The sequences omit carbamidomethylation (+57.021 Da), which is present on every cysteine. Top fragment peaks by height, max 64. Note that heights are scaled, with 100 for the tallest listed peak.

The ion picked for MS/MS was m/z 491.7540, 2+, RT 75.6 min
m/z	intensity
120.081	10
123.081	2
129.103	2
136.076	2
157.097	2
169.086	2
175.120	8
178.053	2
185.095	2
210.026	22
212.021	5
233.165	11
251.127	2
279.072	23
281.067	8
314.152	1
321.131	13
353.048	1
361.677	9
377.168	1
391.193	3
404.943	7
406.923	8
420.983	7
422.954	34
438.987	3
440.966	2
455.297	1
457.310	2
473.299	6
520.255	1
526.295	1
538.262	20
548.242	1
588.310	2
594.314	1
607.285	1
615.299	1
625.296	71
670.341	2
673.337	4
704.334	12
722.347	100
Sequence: FLPSFTDR (confidence 99%)
Formula: C46H67N11O13 | Theoretical neutral mass: 981.4920 Da | Bonds covered: 5 of 7 | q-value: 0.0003 | From protein: Alpha-1,3/1,6-mannosyltransferase ALG2 (CHLRE_02g095147v5, A0A2K3E1V4) | Protein's organism: Chlamydomonas reinhardtii | Neutral mass: 981.493 Da | Order not fixed by the main ion series: F1-L2, T6-D7
Fragment ions:
imm F 120.081
y(1) 175.120
a(2) 233.165
y(6)++ 361.677
y(3) 391.193
y(4)-H2O 520.255
y(4) 538.262
y(5)-H2O 607.285
y(5) 625.296
y(6)-H2O 704.334
y(6) 722.347

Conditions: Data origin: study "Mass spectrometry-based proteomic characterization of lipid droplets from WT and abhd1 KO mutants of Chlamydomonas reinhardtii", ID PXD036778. Species sampled: Chlamydomonas reinhardtii. Sample conditions: material: isolated lipid droplets; treatment: nitrogen starvation; genotype: wild type. Proteolysis: trypsin. Mass spectrometer: Q Exactive HF.